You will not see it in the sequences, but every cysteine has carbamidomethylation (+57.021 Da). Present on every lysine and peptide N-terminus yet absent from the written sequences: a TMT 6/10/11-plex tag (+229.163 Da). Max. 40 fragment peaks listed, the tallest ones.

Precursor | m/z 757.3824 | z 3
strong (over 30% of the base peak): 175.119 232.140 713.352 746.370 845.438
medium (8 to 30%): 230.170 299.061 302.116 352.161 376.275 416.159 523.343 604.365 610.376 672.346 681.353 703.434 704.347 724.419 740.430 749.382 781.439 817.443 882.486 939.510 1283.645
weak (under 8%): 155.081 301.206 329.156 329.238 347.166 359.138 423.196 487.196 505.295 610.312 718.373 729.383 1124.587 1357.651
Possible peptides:
1. VCAGEVPGM(ox)GGAGTGNSFK (near certain, 99%)
Modifications: oxidation on M9; Elemental formula: C90[13C]8H158N24[15N]2O31S2
Peak identities: 155.081: int. PG; 230.170: whole tag; 302.116: int. PGM(ox); 329.238: b_1; 359.138: int. PGM(ox)G; 376.275: y_1; 416.159: int. PGM(ox)GG; 487.196: int. PGM(ox)GGA; 523.343: y_2; 610.376: y_3; 681.353: y_13-CH4SO 2+; 704.347: y_13-H2O 2+; 713.352: y_13 2+; 718.373: a_5; 724.419: y_4; 746.370: b_5; 781.439: y_5; 817.443: a_6; 845.438: b_6; 882.486: y_6; 939.510: y_7; 1124.587: y_10

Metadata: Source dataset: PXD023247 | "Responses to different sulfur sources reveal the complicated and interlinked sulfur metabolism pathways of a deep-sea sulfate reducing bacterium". The sample comes from Oceanidesulfovibrio marinus. Sample conditions: run type: fraction series; strain: CS1; material: cells. Digestion protease: trypsin. Instrument = Q Exactive Plus; fragmentation = HCD.